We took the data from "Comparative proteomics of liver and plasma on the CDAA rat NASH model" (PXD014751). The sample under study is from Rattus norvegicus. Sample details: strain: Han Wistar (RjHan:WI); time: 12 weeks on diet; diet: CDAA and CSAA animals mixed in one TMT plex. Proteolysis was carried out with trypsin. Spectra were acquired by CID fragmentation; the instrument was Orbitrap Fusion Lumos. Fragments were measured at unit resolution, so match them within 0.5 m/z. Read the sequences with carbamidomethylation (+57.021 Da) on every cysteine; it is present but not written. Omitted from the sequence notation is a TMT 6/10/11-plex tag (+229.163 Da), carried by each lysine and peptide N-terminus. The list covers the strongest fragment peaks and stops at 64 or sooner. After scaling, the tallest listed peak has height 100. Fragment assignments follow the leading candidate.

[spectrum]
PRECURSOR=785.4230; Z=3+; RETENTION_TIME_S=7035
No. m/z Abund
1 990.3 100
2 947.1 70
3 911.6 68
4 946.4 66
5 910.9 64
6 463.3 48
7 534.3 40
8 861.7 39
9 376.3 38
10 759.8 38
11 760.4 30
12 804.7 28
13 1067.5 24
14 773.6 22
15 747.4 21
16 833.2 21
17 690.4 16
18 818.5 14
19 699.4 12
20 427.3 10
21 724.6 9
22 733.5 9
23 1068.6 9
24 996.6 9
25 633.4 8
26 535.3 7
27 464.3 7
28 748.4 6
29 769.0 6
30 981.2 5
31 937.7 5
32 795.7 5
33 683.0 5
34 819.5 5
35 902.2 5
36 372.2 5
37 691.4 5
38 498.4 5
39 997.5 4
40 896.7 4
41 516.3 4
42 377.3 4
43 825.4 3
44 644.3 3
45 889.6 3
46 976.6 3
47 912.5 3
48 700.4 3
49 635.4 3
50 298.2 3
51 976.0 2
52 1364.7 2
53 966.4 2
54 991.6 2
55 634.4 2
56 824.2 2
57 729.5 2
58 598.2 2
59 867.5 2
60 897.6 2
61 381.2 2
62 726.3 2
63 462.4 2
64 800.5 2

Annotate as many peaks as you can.
376.3 is y1, 463.3 is y2, 534.3 is y3, 633.4 is y4, 690.4 is y5, 747.4 is y6, 818.5 is y7, 889.6 is y8, 644.3 is y12^2, 372.2 is b2, 699.4 is b5, 867.5 is b7, 996.6 is b8, 1067.5 is b9, 1364.7 is b12, 683.0 is b12^2, 733.5 is b13^2, 769.0 is b14^2, 804.7 is b15^2, 833.2 is b16^2, 861.7 is b17^2, 910.9 is b18^2, 946.4 is b19^2, 990.3 is b20^2, 516.3 is y3-18, 729.5 is y6-18, 635.4 is y12-18^2, 724.6 is b13-18^2, 759.8 is b14-18^2, 377.3 is y1 isotope, 464.3 is y2 isotope, 535.3 is y3 isotope, 634.4 is y4 isotope, 691.4 is y5 isotope, 700.4 is b5 isotope, 748.4 is y6 isotope, 997.5 is b8 isotope, 1068.6 is b9 isotope

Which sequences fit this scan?
AAPTEPAEAPEATAAGGVASK (99%)

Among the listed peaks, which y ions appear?
y1, y2, y3, y4, y5, y6, y7, y8 and y12.

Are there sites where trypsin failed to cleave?
None were missed.